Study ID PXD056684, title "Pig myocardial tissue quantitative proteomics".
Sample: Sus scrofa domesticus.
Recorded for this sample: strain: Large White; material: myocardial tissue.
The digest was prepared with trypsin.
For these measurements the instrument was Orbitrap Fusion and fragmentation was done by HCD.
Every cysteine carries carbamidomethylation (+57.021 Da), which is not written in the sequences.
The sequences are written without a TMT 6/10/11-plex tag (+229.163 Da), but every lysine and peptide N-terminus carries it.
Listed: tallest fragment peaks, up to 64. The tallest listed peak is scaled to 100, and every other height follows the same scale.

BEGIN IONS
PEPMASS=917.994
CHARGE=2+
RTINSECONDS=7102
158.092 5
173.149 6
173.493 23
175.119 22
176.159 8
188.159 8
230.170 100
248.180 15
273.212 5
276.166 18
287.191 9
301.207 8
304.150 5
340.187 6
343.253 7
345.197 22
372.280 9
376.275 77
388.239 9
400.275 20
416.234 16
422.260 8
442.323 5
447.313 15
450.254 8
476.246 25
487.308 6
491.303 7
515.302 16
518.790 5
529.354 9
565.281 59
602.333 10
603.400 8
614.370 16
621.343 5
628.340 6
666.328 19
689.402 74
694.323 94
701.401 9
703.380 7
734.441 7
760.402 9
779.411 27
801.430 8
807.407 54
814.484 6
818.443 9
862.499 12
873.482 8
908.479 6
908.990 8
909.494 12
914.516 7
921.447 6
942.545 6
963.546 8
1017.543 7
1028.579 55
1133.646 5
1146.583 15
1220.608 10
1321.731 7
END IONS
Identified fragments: 376.275: y1; 491.303: y2; 689.402: y4; 818.443: y5; 1028.579: y7; 287.191: b1; 450.254: b2; 565.281: b3; 694.323: b4; 807.407: b5; 1017.543: b7; 1146.583: b8; 422.260: a2; 666.328: a4; 779.411: a5; 908.990: parent-H2O 2+; 340.187: internal EIP; 230.170: intact tag; 909.494: parent-H2O 2+ isotope
Peptide: GYDEIPLEPTDK
Posterior probability: 99%
Monoisotopic mass: 1833.9766 Da
Share of listed intensity explained: 59%
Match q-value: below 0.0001
Residues the ladder does not order: P6-L7, P9-T10
Another precursor seems to contribute: DAVSTGLTGAMGVAK/2 at m/z 918.52, with 416.234: b2; 447.313: y2; 515.302: b3; 602.333: b4; 603.400: y4; 703.380: b5; 734.441: y5; 760.402: b6; 862.499: y7; 873.482: b7; 963.546: y8; 1133.646: y10; 1321.731: y12